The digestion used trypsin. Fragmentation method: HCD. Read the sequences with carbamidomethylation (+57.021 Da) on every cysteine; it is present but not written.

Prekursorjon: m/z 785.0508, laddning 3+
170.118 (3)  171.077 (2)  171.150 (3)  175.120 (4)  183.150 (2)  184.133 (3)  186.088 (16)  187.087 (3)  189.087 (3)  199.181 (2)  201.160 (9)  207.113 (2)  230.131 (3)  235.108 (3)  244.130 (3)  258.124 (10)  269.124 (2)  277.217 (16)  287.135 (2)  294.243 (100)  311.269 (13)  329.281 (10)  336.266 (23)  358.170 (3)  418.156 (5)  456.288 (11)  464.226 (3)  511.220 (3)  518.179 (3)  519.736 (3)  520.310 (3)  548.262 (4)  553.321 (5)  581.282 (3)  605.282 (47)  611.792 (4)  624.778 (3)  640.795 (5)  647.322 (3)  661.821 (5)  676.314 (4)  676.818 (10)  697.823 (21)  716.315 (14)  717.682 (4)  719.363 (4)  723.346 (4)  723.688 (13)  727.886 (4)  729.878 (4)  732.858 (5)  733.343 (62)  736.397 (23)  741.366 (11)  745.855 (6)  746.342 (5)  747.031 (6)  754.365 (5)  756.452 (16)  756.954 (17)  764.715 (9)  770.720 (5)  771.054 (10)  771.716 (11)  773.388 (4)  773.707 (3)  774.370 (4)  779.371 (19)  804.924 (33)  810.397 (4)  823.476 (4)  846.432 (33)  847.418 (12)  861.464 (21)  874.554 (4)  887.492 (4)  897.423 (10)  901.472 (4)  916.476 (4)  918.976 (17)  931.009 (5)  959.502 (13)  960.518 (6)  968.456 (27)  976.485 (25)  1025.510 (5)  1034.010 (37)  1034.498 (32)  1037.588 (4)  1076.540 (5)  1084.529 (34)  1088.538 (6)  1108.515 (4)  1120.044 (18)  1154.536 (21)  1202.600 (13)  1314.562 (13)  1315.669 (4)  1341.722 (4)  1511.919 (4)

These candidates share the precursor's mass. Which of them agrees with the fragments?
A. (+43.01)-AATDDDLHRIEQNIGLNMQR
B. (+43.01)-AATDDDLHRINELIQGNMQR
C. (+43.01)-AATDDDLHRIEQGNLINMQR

(+43.01)-AATDDDLHRINELIQGNMQR, labeled B. Matched b and y ions per candidate: 16 for A, 22 for B and 17 for C.

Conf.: 99%
Peaks accounted for:
y1 175.120
b2 186.088
b3-H2O 269.124
b3 287.135
b9-NH3++ 511.220
b9++ 519.736
y4 548.262
y5 605.282
b11-NH3++ 624.778
b12++ 697.823
y6-NH3 716.315
y12-NH3++ 727.886
y6 733.343
y12++ 736.397
b13-NH3++ 745.855
y19+++ 747.031
b13++ 754.365
parent-NH3+++ 779.371
y13++ 804.924
y7 846.432
y14++ 861.464
y15++ 918.976
y8 959.502
y16++ 976.485
y17-NH3++ 1025.510
y17++ 1034.010
y18++ 1084.529
y9 1088.538
y19++ 1120.044
y10 1202.600
y11 1315.669